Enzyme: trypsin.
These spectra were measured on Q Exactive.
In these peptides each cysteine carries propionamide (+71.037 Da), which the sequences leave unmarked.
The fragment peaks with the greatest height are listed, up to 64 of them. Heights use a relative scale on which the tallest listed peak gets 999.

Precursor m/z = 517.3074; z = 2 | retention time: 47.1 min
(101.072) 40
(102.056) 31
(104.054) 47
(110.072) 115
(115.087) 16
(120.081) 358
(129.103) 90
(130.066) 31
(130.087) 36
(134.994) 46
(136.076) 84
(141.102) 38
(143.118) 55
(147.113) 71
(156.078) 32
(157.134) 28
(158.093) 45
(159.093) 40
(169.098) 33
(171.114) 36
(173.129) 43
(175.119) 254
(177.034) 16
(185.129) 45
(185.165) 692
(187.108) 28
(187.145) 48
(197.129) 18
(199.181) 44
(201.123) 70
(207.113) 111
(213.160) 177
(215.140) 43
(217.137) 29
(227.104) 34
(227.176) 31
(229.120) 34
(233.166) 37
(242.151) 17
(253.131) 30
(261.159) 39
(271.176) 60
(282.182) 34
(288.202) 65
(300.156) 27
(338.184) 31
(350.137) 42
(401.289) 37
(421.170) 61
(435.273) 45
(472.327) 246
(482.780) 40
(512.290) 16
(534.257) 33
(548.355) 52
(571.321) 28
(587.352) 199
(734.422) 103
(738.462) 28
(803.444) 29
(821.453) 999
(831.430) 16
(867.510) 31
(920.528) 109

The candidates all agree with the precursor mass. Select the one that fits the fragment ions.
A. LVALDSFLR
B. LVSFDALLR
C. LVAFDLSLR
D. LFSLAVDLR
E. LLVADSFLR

Candidate B. Tally of matched b and y ions: 6 for A, 9 for B, 5 for C, 4 for D and 5 for E.

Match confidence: confident, 99%
Assigned peaks: 175.12 y1, 288.20 y2, 401.29 y3, 472.33 y4, 587.35 y5, 734.42 y6, 821.45 y7, 920.53 y8, 213.16 b2, 158.09 y1-17, 271.18 y2-17, 803.44 y7-18, 282.18 b3-18, 185.17 a2, 157.13 AL-28 internal, 169.10 VS-18 internal, 185.13 AL internal, 187.11 VS internal, 199.18 LL-28 internal, 227.18 LL internal, 300.16 DAL internal, 350.14 SFD internal, 421.17 SFDA internal, 120.08 imm. F